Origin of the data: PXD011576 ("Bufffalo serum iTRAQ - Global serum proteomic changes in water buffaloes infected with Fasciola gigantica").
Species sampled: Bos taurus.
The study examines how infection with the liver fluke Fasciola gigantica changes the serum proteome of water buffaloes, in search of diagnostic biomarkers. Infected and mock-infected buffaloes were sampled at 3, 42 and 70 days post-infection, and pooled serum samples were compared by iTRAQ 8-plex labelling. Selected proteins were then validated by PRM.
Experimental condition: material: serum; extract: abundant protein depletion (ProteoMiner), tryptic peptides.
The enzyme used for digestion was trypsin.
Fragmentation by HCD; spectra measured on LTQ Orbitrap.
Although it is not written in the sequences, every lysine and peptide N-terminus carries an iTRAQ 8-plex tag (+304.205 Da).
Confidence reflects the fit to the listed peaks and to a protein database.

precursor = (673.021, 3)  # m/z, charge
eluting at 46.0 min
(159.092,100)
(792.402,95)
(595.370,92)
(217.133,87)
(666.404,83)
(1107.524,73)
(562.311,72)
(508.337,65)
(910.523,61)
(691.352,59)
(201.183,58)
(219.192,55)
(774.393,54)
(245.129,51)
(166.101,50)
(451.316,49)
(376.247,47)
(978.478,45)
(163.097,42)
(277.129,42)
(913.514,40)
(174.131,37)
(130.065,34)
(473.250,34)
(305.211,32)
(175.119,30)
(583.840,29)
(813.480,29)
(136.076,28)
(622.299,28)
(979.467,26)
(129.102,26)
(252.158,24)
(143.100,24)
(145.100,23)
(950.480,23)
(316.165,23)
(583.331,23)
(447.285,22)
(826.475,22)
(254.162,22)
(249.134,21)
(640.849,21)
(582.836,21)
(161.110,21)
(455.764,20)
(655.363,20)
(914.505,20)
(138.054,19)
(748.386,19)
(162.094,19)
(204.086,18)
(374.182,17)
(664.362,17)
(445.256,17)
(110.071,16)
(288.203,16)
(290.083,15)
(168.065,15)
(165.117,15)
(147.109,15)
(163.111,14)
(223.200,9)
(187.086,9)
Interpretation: AADETWEPFASGK (0.99)
Molecular formula: C77[13C]14H137N21[15N]2O28
Monoisotopic mass: 2016.0414 Da
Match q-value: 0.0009
From protein: Transthyretin (TTR, O46375)
Observed mass: 2016.041 Da
Assignments:
159.092 immonium W
217.133 internal PF-CO
245.129 internal PF
305.211 intact tag
316.165 internal PFA
376.247 b1
447.285 b2
451.316 y1
455.764 y6 2+
508.337 y2
562.311 b3
595.370 y3
666.404 y4
691.352 b4
774.393 b5-H2O
792.402 b5
813.480 y5
910.523 y6
950.480 a6
978.478 b6
1107.524 b7